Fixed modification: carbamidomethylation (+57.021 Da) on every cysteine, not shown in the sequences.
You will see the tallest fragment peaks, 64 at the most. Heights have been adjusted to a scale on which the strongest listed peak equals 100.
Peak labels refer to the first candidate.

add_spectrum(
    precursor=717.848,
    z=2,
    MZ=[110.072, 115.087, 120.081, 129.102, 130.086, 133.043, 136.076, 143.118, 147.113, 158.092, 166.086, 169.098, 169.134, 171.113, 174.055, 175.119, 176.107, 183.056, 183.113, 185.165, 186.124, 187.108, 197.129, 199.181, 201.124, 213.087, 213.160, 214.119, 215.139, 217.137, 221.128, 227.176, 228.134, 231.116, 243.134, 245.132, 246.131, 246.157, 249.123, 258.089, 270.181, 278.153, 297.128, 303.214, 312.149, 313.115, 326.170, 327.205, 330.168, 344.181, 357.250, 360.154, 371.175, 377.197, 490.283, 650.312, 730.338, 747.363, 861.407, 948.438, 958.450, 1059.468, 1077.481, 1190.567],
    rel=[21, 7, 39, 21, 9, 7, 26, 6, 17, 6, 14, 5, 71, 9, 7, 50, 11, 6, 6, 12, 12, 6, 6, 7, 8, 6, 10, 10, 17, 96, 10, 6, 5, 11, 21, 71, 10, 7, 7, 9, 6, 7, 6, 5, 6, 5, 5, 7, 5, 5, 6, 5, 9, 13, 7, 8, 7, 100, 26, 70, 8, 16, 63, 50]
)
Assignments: 175.119 (y(1)), 246.157 (y(2)), 377.197 (y(3)), 490.283 (y(4)), 650.312 (y(5)), 747.363 (y(6)), 861.407 (y(7)), 948.438 (y(8)), 1077.481 (y(9)), 1190.567 (y(10)), 245.132 (b(2)), 158.092 (y(1)-NH3), 730.338 (y(6)-NH3), 1059.468 (y(9)-H2O), 217.137 (a(2)), 215.139 (internal-IE-CO), 243.134 (internal-IE), 258.089 (internal-PC), 330.168 (internal-IES), 371.175 (internal-PCI), 133.043 (immonium C(cam))
Assignment: LMIESNPCIMAR
Confidence in the match: 99%
Lower-ranked matches: -
Mods: only the fixed ones
Share of listed intensity explained: 58%
Neutral mass: 1433.681 Da
Residues the ladder does not order: L1-M2

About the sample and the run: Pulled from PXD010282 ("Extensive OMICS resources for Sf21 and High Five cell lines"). Species listed for the study: Spodoptera frugiperda and Trichoplusia ni. Sample details: strain: Sf21; material: cells; extract: tryptic peptides, high pH reversed-phase prefractionated; method: MaxQuant Andromeda peak list, HCD FTMS. Proteolytic enzyme: trypsin. Fragments with a clear isotope pattern were recalculated as singly charged ions.